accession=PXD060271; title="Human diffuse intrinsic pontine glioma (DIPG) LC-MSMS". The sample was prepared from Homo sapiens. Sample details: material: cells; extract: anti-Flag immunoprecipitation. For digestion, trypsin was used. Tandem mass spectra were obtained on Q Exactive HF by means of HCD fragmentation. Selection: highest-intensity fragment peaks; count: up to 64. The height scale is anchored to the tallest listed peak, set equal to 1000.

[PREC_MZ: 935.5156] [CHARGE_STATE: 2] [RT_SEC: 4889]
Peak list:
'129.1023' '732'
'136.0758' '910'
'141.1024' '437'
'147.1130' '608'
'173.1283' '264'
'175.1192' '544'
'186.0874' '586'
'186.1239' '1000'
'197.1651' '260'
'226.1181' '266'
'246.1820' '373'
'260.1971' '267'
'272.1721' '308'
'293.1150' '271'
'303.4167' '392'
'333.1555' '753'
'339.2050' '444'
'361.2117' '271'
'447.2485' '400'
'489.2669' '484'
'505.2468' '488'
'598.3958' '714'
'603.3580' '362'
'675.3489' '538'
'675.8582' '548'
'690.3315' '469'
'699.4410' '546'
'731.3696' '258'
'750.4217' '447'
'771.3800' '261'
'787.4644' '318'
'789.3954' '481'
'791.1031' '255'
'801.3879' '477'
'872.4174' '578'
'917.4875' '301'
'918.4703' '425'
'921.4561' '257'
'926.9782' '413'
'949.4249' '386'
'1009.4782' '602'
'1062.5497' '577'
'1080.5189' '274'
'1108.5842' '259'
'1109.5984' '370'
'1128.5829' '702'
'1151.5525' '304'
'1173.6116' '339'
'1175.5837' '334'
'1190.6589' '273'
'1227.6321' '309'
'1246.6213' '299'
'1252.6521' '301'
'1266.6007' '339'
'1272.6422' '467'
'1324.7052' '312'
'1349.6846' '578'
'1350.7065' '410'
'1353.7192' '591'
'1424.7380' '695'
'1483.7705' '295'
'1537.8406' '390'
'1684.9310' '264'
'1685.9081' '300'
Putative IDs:
- K(+57.02)FIAYQFTDTPLQIK: 0.75
- (+57.02)-KFIAYQFTDTPLQIK: 0.10
The fragments leave the site open.
Organism: Homo sapiens | Observed mass: 1869.017 Da
Fragment matches, assuming the first: 136.0758 imm(Y) | 129.1023 y1-H2O | 598.3958 y5 | 1424.7380 y12 | 147.1130 y1 | 1353.7192 y11 | 699.4410 y6 | 1272.6422 b10 | 339.2050 internal PLQ | 926.9782 precursor-NH3²⁺ | 1537.8406 y13 | 1173.6116 y10-NH3 | 1190.6589 y10 | 260.1971 y2 | 1684.9310 y14